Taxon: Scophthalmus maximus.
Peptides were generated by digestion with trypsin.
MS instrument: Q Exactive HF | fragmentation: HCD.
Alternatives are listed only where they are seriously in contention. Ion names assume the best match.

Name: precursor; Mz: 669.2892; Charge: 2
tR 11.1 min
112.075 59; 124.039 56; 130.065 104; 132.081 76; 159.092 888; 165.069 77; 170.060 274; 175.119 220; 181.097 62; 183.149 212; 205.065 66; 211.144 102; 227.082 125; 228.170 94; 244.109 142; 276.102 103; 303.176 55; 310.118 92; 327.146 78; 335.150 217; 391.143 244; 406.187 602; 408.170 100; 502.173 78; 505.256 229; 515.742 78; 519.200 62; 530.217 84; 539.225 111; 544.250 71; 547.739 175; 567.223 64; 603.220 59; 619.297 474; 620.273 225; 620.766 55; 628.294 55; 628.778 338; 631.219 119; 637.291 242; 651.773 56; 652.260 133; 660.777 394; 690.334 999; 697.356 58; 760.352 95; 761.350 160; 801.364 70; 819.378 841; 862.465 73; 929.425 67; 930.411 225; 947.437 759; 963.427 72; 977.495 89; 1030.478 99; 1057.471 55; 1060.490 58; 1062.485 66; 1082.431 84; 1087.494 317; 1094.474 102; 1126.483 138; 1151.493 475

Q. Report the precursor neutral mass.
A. Mass (neutral) 1336.564 Da, computed as (m/z − 1.00728) × 2.

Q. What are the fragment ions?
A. 175.119 -> y1; 335.150 -> y2; 406.187 -> y3; 505.256 -> y4; 619.297 -> y5; 690.334 -> y6; 819.378 -> y7; 947.437 -> y8; 1094.474 -> y9; 547.739 -> y9++; 1151.493 -> y10; 244.109 -> b2; 391.143 -> b3; 519.200 -> b4; 801.364 -> y7-H2O; 929.425 -> y8-H2O; 930.411 -> y8-NH3; 1030.478 -> y9-CH4SO; 515.742 -> y9-CH4SO++; 539.225 -> y9-NH3++; 1087.494 -> y10-CH4SO; 327.146 -> b3-CH4SO; 502.173 -> b4-NH3; 631.219 -> b5-NH3; 637.291 -> precursor-CH4SO++; 660.777 -> precursor-NH3++; 205.065 -> int(GM(+15.99)); 276.102 -> int(M(+15.99)Q); 159.092 -> imm W

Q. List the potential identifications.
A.
1. WGM(+15.99)QEANVAC(+57.02)R [0.99]

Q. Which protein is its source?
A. Soluble scavenger receptor cysteine-rich domain-containing protein SSC5D (SMAX5B_008157, A0A2U9CTD0), residues 488 to 498; the same sequence is also encoded elsewhere (other genes: 2).

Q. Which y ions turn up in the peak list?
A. y1, y2, y3, y4, y5, y6, y7, y8, y9 and y10.